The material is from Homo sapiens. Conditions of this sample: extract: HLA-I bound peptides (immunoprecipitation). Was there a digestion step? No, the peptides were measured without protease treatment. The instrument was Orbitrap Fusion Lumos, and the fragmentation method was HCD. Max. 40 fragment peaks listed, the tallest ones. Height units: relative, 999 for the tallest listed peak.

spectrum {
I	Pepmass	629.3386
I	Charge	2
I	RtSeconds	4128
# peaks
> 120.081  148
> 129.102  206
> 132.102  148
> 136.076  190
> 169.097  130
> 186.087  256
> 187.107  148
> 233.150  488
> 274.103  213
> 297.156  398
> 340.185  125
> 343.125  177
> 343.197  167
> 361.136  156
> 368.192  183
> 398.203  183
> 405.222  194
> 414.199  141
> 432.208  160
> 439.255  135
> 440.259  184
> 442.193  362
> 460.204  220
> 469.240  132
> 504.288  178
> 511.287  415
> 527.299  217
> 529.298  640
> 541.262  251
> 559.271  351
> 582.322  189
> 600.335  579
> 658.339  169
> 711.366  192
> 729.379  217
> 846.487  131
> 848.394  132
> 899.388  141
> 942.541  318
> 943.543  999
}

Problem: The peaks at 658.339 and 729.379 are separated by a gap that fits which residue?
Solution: Spacing 71.040 -> alanine (A), residue mass 71.037.

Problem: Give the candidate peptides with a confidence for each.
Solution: TGDSVVVAPAQTL, 99%

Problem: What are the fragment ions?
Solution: y1 (132.102), int. AP (169.097), int. SV (187.107), y2 (233.150), b3 (274.103), int. PAQ (297.156), b4-18 (343.125), y3-18 (343.197), b4 (361.136), int. APAQ (368.192), int. PAQT (398.203), a5 (432.208), b5-18 (442.193), b5 (460.204), y5-18 (511.287), y5 (529.298), b6-18 (541.262), b6 (559.271), y6-18 (582.322), y6 (600.335), b7 (658.339), b8-18 (711.366), b8 (729.379)

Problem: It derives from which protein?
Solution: Carbamoyl-phosphate synthase [ammonia], mitochondrial (CPS1, P31327), residues 660 to 672.

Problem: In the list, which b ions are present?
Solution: b3, b4, b5, b6, b7 and b8.